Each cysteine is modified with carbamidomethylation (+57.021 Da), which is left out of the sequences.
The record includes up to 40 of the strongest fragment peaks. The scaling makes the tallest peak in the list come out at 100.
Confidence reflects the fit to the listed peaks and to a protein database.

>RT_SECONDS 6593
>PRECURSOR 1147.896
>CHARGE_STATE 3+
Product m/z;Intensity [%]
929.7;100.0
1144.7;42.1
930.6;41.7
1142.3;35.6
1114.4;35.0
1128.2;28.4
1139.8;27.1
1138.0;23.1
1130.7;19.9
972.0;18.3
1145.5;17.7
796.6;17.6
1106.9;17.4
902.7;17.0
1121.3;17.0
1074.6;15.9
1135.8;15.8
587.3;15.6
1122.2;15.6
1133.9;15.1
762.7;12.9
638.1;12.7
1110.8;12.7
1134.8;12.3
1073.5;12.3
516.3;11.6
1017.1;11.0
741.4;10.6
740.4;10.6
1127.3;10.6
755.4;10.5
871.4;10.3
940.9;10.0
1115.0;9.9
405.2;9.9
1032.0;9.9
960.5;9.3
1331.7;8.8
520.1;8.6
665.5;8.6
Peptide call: ALIAESAVGDDAESAALPPMAAGLFGYLGYDMVR 0.60 / other 0.40
Measured neutral mass: 3440.666 Da
Peaks accounted for:
* 405.2 = y3
* 520.1 = y4
* 740.4 = y6
* 1073.5 = y9
* 929.7 = y17^2
* 755.4 = b8
* 1142.3 = parent-H2O^3

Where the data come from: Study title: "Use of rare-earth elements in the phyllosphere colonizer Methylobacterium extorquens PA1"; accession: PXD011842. Biological source: Methylorubrum extorquens PA1. Conditions of this sample: strain: PA1; material: bacterial cells. The digestion used trypsin. Instrument: Orbitrap Fusion (fragmentation by HCD). Expect fragment mass errors of up to 0.5 m/z.